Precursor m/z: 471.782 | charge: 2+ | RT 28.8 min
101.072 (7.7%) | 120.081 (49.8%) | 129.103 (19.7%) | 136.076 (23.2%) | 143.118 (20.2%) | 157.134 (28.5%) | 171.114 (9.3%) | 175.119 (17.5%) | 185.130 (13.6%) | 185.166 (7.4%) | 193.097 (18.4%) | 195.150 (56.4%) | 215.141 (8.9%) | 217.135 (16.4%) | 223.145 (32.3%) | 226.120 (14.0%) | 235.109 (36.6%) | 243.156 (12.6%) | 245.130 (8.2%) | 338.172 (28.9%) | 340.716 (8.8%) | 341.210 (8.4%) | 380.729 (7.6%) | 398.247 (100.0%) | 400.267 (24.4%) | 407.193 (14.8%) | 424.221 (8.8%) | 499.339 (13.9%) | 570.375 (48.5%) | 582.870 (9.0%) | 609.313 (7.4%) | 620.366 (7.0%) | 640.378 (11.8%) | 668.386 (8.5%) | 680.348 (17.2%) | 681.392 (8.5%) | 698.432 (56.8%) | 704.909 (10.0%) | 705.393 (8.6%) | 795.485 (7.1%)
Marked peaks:
175.119	y1 +R
400.267	y3 +PK
499.339	y4 +V
570.375	y5 +A
698.432	y6 +Q
795.485	y7 +P
398.247	y7^2
245.130	b2 +FP
341.210	y6-NH3^2
217.135	a2
143.118	int AV-CO
171.114	int AV
226.120	int PQ
101.072	immonium Q
120.081	immonium F
Candidate: FPQAVPKR 0.99
PTMs: none | Elemental formula: C44H71N13O10 | Monoisotopic mass: 941.5447 Da | Share of listed intensity explained: 49% | Residues the ladder does not order: P6-K7

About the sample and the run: Origin (species): Desulfofundulus sp. TPOSR. Sample conditions: strain: TPOSR (DSM 110707); genome: GCF_011393055.1; material: cells; treatment: lactate (20 mM) as electron donor; time: mid-exponential phase. Protein cleavage by trypsin. The instrument was Orbitrap Exploris 480, and the fragmentation method was HCD.